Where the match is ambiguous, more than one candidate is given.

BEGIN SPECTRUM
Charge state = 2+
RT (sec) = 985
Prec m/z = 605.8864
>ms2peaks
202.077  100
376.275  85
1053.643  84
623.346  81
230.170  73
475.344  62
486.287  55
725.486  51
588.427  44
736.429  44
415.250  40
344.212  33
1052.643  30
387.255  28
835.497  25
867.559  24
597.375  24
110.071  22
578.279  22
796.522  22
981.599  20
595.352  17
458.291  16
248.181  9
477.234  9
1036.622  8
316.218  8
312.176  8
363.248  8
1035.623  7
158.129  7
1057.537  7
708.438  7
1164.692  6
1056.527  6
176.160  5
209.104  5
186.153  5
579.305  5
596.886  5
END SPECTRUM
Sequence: [TMT6plex]-NAAHIVK[TMT6plex] (99%)
PTMs: a TMT 6/10/11-plex tag on the N-terminus and a TMT 6/10/11-plex tag on K7; Theoretical neutral mass: 1209.7599 Da; Residues whose order the peaks leave open: none
Peak identities: 110.071 = Imm-H, 209.104 = internal AH, 230.170 = intact tag, 312.176 = b4 2+, 316.218 = a1, 344.212 = b1, 363.248 = y4 2+, 376.275 = y1, 387.255 = a2, 415.250 = b2, 458.291 = a3, 475.344 = y2, 486.287 = b3, 588.427 = y3, 595.352 = a4, 596.886 = precursor-H2O 2+, 597.375 = precursor-NH3 2+, 623.346 = b4, 708.438 = a5, 725.486 = y4, 736.429 = b5, 796.522 = y5, 835.497 = b6, 867.559 = y6

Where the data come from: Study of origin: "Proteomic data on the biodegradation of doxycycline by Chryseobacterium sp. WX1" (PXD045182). Sample organism: Chryseobacterium sp. P567. Experimental condition: strain: WX1; material: cells; time: 24 h; medium: doxycycline degradation medium. Proteins were proteolysed with trypsin. The instrument in this experiment was Orbitrap Exploris 480; ions were fragmented by HCD.